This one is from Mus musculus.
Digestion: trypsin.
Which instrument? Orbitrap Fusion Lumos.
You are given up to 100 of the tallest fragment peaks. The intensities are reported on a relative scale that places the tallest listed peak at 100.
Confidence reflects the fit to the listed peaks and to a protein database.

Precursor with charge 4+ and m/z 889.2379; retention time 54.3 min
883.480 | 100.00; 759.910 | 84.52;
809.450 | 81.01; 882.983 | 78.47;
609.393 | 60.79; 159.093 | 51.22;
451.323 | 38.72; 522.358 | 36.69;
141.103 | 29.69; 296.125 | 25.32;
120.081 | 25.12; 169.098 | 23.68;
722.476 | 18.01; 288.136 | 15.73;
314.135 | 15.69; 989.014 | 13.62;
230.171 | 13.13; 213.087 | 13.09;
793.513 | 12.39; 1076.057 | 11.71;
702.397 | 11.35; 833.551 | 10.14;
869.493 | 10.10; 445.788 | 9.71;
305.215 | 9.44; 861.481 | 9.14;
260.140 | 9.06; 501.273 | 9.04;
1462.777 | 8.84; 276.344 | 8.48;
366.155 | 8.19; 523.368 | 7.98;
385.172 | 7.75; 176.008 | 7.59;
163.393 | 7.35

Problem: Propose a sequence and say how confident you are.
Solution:
  [+304.2071]-K[+304.2071]EFFQDDVFPDTAVTWEPALSAK[+304.2071] - 99%

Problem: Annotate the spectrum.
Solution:
451.32	y1
522.36	y2
609.39	y3
722.48	y4
793.51	y5
445.79	y6 2+
1076.06	y17 2+
702.40	b6 2+
759.91	b7 2+
809.45	b8 2+
882.98	b9 2+
989.01	b11 2+
141.10	int. PA-CO
169.10	int. PA
213.09	int. PD
260.14	int. TW-CO
288.14	int. TW
296.13	int. PDT-H2O
314.14	int. PDT
385.17	int. PDTA
120.08	imm F
159.09	imm W
305.22	tag ion
883.48	b9 2+ isotope

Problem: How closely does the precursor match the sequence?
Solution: By calculation the m/z is 889.2313, which means an error of +7.4 ppm.

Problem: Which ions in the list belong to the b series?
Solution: b6, b7, b8, b9 and b11.

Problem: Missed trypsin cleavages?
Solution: 1 skipped, after K1.